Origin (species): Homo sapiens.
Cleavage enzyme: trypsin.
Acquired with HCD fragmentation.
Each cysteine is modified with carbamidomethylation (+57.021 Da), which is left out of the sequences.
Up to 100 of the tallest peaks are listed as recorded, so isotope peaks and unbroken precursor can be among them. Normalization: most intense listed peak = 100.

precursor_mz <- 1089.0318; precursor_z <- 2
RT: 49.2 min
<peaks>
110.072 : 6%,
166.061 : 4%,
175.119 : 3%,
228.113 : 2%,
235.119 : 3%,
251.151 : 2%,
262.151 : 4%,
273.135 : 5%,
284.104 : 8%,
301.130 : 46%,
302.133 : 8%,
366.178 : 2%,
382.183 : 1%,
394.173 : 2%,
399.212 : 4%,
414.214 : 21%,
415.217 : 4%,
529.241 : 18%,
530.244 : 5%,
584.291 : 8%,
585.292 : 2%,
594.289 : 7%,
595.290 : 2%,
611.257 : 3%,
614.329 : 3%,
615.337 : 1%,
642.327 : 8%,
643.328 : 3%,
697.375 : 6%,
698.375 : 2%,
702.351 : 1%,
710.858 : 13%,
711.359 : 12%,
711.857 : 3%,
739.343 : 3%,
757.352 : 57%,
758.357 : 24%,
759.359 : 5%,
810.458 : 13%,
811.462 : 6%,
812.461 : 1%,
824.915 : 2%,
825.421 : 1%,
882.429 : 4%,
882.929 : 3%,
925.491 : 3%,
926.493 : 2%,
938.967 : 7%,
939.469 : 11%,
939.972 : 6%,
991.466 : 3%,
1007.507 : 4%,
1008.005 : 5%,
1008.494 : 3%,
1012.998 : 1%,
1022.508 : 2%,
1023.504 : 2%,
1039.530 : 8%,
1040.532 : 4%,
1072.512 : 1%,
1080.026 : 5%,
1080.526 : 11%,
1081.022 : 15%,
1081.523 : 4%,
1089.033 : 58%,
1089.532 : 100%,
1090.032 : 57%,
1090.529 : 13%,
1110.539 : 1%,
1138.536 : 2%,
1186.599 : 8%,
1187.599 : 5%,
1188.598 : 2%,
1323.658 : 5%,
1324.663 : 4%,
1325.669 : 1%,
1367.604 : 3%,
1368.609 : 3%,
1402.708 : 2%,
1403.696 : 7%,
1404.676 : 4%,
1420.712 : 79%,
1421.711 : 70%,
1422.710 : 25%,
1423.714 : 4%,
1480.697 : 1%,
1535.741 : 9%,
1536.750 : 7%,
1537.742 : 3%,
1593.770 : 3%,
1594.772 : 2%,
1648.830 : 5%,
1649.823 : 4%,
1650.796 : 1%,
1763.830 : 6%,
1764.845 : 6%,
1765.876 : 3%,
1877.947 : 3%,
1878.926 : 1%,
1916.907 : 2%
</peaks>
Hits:
1. YHIDLDPHFNDILGQHSR, 99%
Monoisotopic mass: 2176.0450 Da
Error: +1.9 ppm
Source protein: Casein kinase II subunit alpha' (CSNK2A2, P19784)
Position in protein: 262-279
Taxon: Homo sapiens
Fragment assignments: 1089.532 = prec++ 13C, 1420.712 = y12, 1421.711 = y12 13C, 1089.033 = prec++, 1090.032 = prec++ 13C2, 757.352 = b6, 301.130 = b2, 1422.710 = y12 13C2, 758.357 = b6 13C, 414.214 = b3, 529.241 = b4, 1081.022 = prec-NH3++ 13C, 710.858 = y12++, 1090.529 = prec++ 13C3, 810.458 = y7, 711.359 = y12++ 13C, 1080.526 = prec-NH3++, 939.469 = y16++ 13C, 1535.741 = y13, 642.327 = b5, 1039.530 = y9, 584.291 = y5, 1186.599 = y10, 302.133 = b2 13C, 1403.696 = y12-NH3, 938.967 = y16++, 1536.750 = y13 13C, 939.972 = y16++ 13C2, 110.072 = Imm-H, 697.375 = y6, 811.462 = y7 13C, 273.135 = a2, 530.244 = b4 13C, 1187.599 = y10 13C, 759.359 = b6 13C2, 1008.005 = y17++ 13C, 1080.026 = prec-H2O++, 1323.658 = y11, 1648.830 = y14, 415.217 = b3 13C, 1081.523 = prec-NH3++ 13C2, 399.212 = y3, 1040.532 = y9 13C, 1649.823 = y14 13C, 882.429 = y15++, 1423.714 = y12 13C3, 262.151 = y2, 1324.663 = y11 13C, 1007.507 = y17++, 1367.604 = b11, 711.857 = y12++ 13C2, 925.491 = y8, 991.466 = b8, 235.119 = PH internal, 643.328 = b5 13C, 1368.609 = b11 13C, 882.929 = y15++ 13C, 175.119 = y1, 739.343 = b6-H2O, 611.257 = PHFND internal, 614.329 = a5, 1537.742 = y13 13C2, 1593.770 = b13, 698.375 = y6 13C, 1594.772 = b13 13C, 824.915 = y14++, 585.292 = y5 13C, 1402.708 = y12-H2O, 366.178 = HID internal, 1022.508 = y9-NH3, 1138.536 = b9, 251.151 = HI internal, 926.493 = y8 13C, 1188.598 = y10 13C2, 1023.504 = y9-NH3 13C, 1650.796 = b14, 615.337 = a5 13C, 1480.697 = b12, 825.421 = y14++ 13C, 1110.539 = a9, 702.351 = y12-NH3++, 1325.669 = y11 13C2, 382.183 = y3-NH3, 812.461 = y7 13C2